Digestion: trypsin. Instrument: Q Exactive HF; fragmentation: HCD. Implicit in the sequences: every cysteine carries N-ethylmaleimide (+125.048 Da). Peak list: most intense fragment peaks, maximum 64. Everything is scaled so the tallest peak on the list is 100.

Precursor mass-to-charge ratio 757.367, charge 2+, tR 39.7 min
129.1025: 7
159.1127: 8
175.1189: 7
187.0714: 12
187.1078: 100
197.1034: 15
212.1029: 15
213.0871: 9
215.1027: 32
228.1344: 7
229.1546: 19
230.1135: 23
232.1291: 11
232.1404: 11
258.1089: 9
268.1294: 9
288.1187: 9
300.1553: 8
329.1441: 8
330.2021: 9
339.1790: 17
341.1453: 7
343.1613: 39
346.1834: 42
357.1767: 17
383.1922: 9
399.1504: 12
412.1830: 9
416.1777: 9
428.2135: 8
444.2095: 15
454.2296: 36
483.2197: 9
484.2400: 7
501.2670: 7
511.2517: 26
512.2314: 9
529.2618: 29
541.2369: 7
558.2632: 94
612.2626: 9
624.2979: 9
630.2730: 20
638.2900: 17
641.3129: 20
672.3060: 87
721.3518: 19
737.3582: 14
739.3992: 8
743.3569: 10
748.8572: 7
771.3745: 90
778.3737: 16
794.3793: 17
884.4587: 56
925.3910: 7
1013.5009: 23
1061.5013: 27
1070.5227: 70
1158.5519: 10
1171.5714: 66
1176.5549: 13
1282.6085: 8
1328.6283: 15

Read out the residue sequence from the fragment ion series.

The precursor ion at m/z 757.367 carries charge 2+, so its neutral mass is 1512.719 Da.

y series | from C-terminus | start H2O + H+ (19.018):
y1 175.1189: +156.1011 = R
y2 232.1404: +57.0215 = G
y3 346.1834: +114.0430 = N
y5 558.2632: +212.0798 = perhaps D + P (order unknown)
y6 672.3060: +114.0428 = N
y7 771.3745: +99.0685 = V
y8 884.4587: +113.0842 = L/I
y9 1013.5009: +129.0422 = E
y10 1070.5227: +57.0218 = G
y11 1171.5714: +101.0487 = T
Last y -> MH+ (whole peptide): 342.16 = an unread stretch

The b ladder begins at 1.007 (a proton) and is read from the N-terminus:
b2 215.1027: +214.0954 = perhaps D + V (order unknown)
b3 343.1613: +128.0586 = Q
b4 444.2095: +101.0482 = T
b 630.2730: +186.0635 = perhaps W, or A + D, or E + G (order unknown)
b 743.3569: +113.0839 = L/I

Result: <214.0954>QTGELVN<212.0798>NGR, incomplete where a mass is shown. Mass does not tell L from I, so L stands for either.

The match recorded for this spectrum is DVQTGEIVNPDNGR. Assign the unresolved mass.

214.0954 Da is DV, whose residues add up to 214.095.
212.0798 Da is PD, whose residues add up to 212.080.
The whole peptide comes to 1512.717 Da, against 1512.719 measured.

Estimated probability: 99%
What each peak is:
175.12	y1
187.07	int GE
187.11	a2
212.10	int NP
213.09	int PD
215.10	b2
228.13	int VQ
230.11	int QT
232.14	y2
288.12	int TGE
300.16	int GEI
343.16	b3
346.18	y3
416.18	int QTGE
444.21	b4
483.22	b5-18
541.24	y5-17
558.26	y5
612.26	b6-18
630.27	b6
641.31	y12-18(2+)
672.31	y6
743.36	b7
748.86	prec-17(2+)
771.37	y7
884.46	y8
1013.50	y9
1070.52	y10
1171.57	y11